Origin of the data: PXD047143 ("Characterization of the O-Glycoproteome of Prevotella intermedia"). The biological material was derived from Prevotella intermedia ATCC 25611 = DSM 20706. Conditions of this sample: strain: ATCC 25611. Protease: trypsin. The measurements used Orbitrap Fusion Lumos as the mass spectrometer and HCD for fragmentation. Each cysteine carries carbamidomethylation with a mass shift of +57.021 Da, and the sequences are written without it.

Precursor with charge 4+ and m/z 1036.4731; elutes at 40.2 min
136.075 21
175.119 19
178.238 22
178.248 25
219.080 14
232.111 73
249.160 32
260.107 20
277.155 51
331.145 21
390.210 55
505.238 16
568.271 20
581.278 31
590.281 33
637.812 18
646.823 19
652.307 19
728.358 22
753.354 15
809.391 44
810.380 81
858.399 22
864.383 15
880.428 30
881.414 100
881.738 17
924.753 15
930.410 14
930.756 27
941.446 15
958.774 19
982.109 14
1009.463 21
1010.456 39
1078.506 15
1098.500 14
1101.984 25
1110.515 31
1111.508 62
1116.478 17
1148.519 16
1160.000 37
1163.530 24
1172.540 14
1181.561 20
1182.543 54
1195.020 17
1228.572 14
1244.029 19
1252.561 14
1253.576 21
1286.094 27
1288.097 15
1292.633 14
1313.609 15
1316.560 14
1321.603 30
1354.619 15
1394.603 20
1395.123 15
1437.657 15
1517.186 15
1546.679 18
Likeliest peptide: IYIANHGGDHTIYPDCRPDFIDAM[Oxidation]TAATEAGTFN[Deamidated]NTR
Conf.: 0.95
Other contenders: nothing close
Formula: C178H264N50O61S2
Mass error: +2.4 ppm
Intensity explained: 60%
From protein: 7-cyano-7-deazaguanine synthase (queC, A0A2A6EHM8)
Taxon: Prevotella intermedia
Precursor neutral mass: 4141.863 Da
Fragment matches:
y8: 881.414
y7: 810.380
y10: 1111.508
y3: 390.210
y11: 1182.543
b2: 277.155
b8-NH3: 809.391
y9: 1010.456
b11^2: 590.281
a2: 249.160
b11-H2O^2: 581.278
b23^2: 1321.603
b22^2: 1286.094
b20-NH3^2: 1163.530
b13^2: 728.358
y12: 1253.576
imm Y: 136.075
y5: 652.307
b12^2: 646.823
y1: 175.119
b12-H2O^2: 637.812
y4: 505.238
b24^2: 1395.123
y13: 1354.619
y14-CH4SO: 1437.657
b10: 1078.506
y23^3: 864.383
b9: 941.446
y6: 753.354
b19^2: 1098.500
b12: 1292.633
AM[Oxidation] internal: 219.080
b24^3: 930.410
b21^2: 1228.572